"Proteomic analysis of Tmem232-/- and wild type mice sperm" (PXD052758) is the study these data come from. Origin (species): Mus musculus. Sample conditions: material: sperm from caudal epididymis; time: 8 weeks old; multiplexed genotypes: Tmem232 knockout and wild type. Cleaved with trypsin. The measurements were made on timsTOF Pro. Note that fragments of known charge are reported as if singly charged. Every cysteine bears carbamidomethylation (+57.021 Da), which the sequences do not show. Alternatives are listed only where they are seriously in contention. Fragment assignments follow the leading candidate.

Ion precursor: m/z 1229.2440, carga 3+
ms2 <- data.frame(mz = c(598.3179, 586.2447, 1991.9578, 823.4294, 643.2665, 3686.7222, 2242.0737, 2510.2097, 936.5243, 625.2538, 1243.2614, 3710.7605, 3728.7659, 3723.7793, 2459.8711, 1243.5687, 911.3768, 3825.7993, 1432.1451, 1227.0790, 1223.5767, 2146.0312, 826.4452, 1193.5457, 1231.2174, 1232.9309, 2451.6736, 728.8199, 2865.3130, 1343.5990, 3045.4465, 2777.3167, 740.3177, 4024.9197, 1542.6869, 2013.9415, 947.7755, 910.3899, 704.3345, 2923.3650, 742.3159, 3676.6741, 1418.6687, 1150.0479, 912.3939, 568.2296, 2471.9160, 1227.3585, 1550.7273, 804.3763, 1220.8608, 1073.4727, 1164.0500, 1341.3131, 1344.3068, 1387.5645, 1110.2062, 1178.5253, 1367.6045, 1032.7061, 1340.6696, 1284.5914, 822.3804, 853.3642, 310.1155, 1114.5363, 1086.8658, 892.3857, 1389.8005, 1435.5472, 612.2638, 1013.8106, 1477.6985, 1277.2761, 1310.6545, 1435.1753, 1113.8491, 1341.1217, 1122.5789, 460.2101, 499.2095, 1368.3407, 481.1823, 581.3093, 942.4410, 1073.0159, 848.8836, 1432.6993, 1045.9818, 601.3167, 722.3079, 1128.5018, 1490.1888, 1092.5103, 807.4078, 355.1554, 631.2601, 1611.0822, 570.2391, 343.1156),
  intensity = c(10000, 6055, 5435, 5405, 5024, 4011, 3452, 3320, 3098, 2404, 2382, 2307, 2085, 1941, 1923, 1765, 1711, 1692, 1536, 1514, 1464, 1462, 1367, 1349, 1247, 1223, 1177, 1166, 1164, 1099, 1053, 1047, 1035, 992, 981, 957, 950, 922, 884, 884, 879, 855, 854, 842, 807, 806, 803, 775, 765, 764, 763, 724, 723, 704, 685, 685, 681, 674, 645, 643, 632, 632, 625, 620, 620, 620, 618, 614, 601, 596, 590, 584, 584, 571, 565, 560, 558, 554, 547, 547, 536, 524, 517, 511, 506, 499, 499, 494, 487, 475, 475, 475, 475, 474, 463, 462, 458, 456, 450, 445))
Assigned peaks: 568.2296 is b7-H2O; 586.2447 is b7; 598.3179 is y5; 625.2538 is b8-H2O; 643.2665 is b8; 722.3079 is b9-H2O; 740.3177 is b9; 823.4294 is y7; 853.3642 is b10; 892.3857 is b11-H2O; 910.3899 is b11; 1073.0159 is y20(2+); 1150.0479 is y22(2+); 1432.6993 is y12; 1550.7273 is y31(2+); 2242.0737 is y21
Leading candidate: TGDSGPAGPP[Oxidation]GPP[Oxidation]GPP[Oxidation]GPPGPPSGGYDFSFLPQPPQEK (30%)
Measured neutral mass: 3684.710 Da